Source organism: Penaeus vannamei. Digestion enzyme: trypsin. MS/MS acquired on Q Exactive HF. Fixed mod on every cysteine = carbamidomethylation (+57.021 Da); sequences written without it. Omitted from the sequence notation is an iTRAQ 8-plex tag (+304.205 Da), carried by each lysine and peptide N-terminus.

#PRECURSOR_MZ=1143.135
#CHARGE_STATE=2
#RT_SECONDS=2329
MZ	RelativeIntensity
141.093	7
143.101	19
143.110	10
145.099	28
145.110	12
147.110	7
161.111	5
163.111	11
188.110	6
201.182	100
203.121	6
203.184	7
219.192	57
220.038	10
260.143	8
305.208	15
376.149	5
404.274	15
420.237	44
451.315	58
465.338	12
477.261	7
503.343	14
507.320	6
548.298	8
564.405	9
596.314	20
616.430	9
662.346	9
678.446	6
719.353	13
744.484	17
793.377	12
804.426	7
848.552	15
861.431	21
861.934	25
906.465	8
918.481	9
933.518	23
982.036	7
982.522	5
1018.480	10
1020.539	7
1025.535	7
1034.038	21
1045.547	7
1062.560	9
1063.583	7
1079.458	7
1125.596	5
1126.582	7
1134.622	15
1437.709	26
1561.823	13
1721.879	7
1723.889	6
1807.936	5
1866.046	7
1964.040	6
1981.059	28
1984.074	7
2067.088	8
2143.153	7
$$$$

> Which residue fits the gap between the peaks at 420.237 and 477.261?
A residue mass of 57.021, that of glycine (G), matches the observed gap of 57.024.

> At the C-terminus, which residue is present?
Lysine, i.e. K.

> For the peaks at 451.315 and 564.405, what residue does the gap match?
Here the gap is 113.090, a match for leucine or isoleucine (L/I) with its residue mass of 113.084.

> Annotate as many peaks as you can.
- y1+ +K, 451.32
- y2+ +I, 564.41
- y3+ +N, 678.45
- y5+ +VA, 848.55
- y14+, 1866.05
- y14++, 933.52
- b1+ +D, 420.24
- b2+ +G, 477.26
- b3+ +A, 548.30
- b4+ +N, 662.35
- b5+ +M, 793.38
- b6+ +I, 906.47
- b7+ +R, 1062.56
- b10+ +PYD, 1437.71
- b10++, 719.35
- b12++ +VA, 804.43
- b13+ +N, 1721.88
- b13++, 861.43
- b7-NH3+, 1045.55
- prec-NH3++, 1134.62
- PYD internal, 376.15
- b13++ M+1, 861.93

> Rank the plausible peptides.
DGANMIRPYDVANIK
Confidence: high